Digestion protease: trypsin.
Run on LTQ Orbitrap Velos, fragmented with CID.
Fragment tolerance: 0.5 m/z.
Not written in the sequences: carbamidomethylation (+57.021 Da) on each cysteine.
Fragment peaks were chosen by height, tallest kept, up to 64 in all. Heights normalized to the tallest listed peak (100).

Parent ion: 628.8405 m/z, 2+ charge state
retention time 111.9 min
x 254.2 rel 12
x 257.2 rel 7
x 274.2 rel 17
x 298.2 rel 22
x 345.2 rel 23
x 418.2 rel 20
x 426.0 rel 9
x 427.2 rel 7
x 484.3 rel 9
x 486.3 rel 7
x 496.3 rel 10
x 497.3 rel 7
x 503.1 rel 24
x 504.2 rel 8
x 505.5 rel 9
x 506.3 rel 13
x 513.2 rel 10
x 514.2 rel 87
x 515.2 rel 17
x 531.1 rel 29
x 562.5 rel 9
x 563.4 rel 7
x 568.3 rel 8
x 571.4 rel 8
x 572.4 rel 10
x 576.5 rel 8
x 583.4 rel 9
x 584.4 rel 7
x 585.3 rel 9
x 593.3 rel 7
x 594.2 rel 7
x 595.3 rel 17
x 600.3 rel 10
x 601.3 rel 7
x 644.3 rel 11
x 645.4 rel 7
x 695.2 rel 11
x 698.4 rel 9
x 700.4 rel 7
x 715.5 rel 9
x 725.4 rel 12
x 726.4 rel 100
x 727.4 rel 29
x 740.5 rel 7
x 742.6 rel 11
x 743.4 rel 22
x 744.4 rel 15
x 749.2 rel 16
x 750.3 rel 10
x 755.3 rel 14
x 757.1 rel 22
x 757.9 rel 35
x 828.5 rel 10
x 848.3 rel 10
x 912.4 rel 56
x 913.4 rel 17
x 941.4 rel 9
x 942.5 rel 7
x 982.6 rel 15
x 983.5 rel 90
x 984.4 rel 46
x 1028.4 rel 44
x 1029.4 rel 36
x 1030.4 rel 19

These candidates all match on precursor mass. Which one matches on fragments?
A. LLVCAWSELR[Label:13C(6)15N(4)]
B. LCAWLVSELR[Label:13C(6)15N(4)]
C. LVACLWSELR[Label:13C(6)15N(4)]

Option B. b and y ions matched in the spectrum: 8 for A, 12 for B and 6 for C.

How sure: 0.99
Peak annotations:
| m/z | ion |
|---|---|
| 274.2 | b2+ |
| 298.2 | y2+ |
| 345.2 | b3+ |
| 427.2 | y3+ |
| 496.3 | y4-H2O+ |
| 513.2 | b4-H2O+ |
| 514.2 | y4+ |
| 515.2 | y4+ 13C |
| 531.1 | b4+ |
| 572.4 | y9++ |
| 595.3 | y5-H2O+ |
| 644.3 | b5+ |
| 725.4 | b6-H2O+ |
| 726.4 | y6+ |
| 727.4 | y6+ 13C |
| 743.4 | b6+ |
| 912.4 | y7+ |
| 913.4 | y7+ 13C |
| 941.4 | b8-H2O+ |
| 942.5 | b8-H2O+ 13C |
| 983.5 | y8+ |
| 984.4 | y8+ 13C |